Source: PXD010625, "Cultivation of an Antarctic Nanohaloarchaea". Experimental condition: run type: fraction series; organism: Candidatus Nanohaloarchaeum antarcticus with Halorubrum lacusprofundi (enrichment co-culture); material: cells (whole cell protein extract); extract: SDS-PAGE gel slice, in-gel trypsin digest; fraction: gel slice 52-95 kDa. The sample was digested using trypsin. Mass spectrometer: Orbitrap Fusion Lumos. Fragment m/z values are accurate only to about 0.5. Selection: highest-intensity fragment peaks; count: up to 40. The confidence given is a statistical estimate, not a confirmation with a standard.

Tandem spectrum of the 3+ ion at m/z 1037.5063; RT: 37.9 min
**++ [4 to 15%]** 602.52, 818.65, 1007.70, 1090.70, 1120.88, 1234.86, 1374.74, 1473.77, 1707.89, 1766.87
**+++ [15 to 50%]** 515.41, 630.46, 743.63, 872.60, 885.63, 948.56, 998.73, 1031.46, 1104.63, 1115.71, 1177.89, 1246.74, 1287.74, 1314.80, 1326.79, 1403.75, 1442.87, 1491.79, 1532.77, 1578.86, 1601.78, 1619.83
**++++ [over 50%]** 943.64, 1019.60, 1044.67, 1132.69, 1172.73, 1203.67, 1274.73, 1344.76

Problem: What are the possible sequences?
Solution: AELAERYDAIAAEESFGDGATAELDAVVAR
Est. probability: 0.99

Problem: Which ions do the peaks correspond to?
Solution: 515.41 [y5+], 602.52 [b11++], 630.46 [y6+], 743.63 [y7+], 872.60 [y8+], 943.64 [y9+], 948.56 [b8+], 998.73 [b19++], 1019.60 [b9+], 1044.67 [y10+], 1104.63 [a10+], 1115.71 [y11+], 1132.69 [b10+], 1172.73 [y12+], 1203.67 [b11+], 1246.74 [a12+], 1274.73 [b12+], 1287.74 [y13+], 1326.79 [y14-H2O+], 1344.76 [y14+], 1374.74 [b27-H2O++], 1403.75 [b13+], 1491.79 [y15+], 1532.77 [b14+], 1578.86 [y16+], 1601.78 [b15-H2O+], 1619.83 [b15+], 1707.89 [y17+], 1766.87 [b16+]

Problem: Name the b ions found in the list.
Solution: b8, b9, b10, b11, b12, b13, b14, b15, b16 and b19.

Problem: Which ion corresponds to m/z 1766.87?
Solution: The ion observed at m/z 1766.87 is b16+. It represents the first 16 residues (AELAERYDAIAAEESF), charge 1+.

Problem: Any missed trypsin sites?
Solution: The chain stayed uncut after R6, which makes 1.

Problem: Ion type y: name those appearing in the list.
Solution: y5, y6, y7, y8, y9, y10, y11, y12, y13, y14, y15, y16 and y17.